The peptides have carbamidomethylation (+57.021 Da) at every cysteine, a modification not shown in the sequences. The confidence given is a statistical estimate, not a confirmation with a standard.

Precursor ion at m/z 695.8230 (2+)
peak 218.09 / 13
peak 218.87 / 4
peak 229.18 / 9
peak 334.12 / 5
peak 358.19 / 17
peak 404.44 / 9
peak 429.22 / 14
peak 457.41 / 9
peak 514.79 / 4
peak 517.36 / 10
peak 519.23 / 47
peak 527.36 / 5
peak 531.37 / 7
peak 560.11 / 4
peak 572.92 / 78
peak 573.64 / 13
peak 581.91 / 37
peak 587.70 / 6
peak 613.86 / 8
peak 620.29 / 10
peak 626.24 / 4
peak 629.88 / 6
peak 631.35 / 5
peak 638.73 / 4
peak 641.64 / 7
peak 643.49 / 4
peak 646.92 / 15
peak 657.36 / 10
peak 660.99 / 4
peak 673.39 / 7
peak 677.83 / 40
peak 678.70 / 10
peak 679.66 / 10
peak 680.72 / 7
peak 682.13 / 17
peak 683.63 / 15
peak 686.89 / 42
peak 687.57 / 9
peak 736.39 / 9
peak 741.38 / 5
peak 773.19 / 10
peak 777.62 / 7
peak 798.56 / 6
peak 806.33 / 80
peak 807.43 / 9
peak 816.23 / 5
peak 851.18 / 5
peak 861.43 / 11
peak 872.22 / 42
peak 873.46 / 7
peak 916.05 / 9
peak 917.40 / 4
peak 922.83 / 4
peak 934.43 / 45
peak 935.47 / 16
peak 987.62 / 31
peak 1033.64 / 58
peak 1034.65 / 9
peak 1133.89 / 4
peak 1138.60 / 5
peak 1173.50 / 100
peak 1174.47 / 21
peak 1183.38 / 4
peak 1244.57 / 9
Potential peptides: {"VEEVKDGDDADAK": "very high, 99%"}
Modifications: none | Formula: C56H91N15O26 | Precursor mass error: +3.9 ppm | Explained intensity: 64% | Backbone bonds with an ion: 8 of 12 | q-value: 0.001 | Source protein: Heat shock protein 83 (Tb10.26.1080, Q389P1) | Taxon: Trypanosoma brucei
Fragment assignments:
* 218.09 = y2
* 229.18 = b2
* 358.19 = b3
* 429.22 = a4
* 457.41 = b4
* 517.36 = y10^2
* 519.23 = y5
* 572.92 = y11-H2O^2
* 581.91 = y11^2
* 673.39 = y7-H2O
* 686.89 = precursor-H2O^2
* 806.33 = y8
* 807.43 = y8 iso1
* 917.40 = y9-NH3
* 934.43 = y9
* 935.47 = y9 iso1
* 987.62 = b9
* 1033.64 = y10
* 1034.65 = y10 iso1
* 1173.50 = b11
* 1174.47 = b11 iso1
* 1244.57 = b12

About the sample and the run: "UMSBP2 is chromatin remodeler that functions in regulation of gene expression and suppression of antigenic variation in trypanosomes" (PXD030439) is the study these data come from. The sample under study is from Trypanosoma brucei. Recorded for this sample: material: cell lysate; treatment: affinity pull-down with TbUMSBP2 bait; extract: high-salt eluate, SDS-PAGE gel band, tryptic digest. The protein sample was treated with trypsin for digestion. These are CID spectra acquired on LTQ Orbitrap. MS2 resolution: low (0.5 m/z tolerance).